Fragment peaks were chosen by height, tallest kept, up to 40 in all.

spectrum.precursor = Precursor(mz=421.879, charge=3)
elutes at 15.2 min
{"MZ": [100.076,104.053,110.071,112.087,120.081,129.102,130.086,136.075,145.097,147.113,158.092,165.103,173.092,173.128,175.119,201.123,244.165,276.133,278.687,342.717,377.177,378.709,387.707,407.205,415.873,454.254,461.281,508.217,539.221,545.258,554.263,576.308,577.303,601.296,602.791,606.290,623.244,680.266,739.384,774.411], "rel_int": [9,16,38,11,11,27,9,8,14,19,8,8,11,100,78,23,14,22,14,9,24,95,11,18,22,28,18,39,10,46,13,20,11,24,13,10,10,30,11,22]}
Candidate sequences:
  RRGTIGDMSDR - 99%
Molecular formula: C48H86N20O18S; Explained intensity: 47%; Bond coverage: 6 of 10
Interpreted peaks: imm M = 104.053; imm R-NH3 = 112.087; y1-NH3 = 158.092; y1 = 175.119; y3 = 377.177; b7 2+ = 378.709; parent-H2O 3+ = 415.873; b4-NH3 = 454.254; y4 = 508.217; b10 2+ = 545.258; y10 2+ = 554.263; y5 = 623.244; y6 = 680.266; b7-NH3 = 739.384

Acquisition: The sample was obtained from Maribacter sp. MAR_2009_72. Protein digestion was performed with trypsin. Spectra were recorded on Q Exactive HF using HCD fragmentation.